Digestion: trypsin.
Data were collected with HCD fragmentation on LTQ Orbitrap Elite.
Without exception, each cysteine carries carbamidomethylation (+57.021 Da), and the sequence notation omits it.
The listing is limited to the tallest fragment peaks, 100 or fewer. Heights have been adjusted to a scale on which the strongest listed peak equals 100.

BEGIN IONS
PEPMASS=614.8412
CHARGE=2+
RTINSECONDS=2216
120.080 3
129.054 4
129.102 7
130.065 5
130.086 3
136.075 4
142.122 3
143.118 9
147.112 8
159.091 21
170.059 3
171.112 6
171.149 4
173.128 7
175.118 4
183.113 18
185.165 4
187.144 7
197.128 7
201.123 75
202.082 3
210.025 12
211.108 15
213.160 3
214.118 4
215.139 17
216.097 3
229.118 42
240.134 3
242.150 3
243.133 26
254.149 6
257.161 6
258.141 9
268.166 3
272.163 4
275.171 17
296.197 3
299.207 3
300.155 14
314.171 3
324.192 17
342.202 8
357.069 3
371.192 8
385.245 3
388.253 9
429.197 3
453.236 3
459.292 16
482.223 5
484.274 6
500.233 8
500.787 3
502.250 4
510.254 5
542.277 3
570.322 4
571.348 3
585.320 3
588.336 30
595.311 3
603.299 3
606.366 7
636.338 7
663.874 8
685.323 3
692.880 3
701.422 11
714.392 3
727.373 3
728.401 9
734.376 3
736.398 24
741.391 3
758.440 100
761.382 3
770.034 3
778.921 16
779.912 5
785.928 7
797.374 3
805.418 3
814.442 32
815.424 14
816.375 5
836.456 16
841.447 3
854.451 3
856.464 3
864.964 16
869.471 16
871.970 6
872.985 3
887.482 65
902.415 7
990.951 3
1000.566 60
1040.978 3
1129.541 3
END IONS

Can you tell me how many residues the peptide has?
It contains 11 residues.

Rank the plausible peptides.
EVLEGIEAIQK - 99%

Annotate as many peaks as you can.
129.102 y1-H2O
130.086 y1-NH3
143.118 int. GI-CO
147.112 y1
171.112 int. GI
185.165 int. VL-CO
201.123 a2
211.108 b2-H2O
213.160 int. VL
215.139 int. LE-CO
229.118 b2
242.150 int. IQ
243.133 int. LE
257.161 y2-H2O
275.171 y2
300.155 int. LEG
314.171 int. IEA
324.192 b3-H2O
342.202 b3
371.192 int. GIEA
388.253 y3
429.197 int. EGIE
453.236 b4-H2O
459.292 y4
500.787 y9(2+)
510.254 b5-H2O
570.322 y5-H2O
588.336 y5
701.422 y6
758.440 y7
869.471 y8-H2O
887.482 y8
1000.566 y9

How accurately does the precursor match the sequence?
Since the calculated m/z is 614.8428, the error works out to -2.6 ppm.

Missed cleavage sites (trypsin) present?
The peptide contains none.

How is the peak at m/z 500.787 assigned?
m/z 500.787 is assigned as y9(2+), that is, the last 9 residues (LEGIEAIQK), charge 2+.

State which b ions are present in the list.
b2 and b3.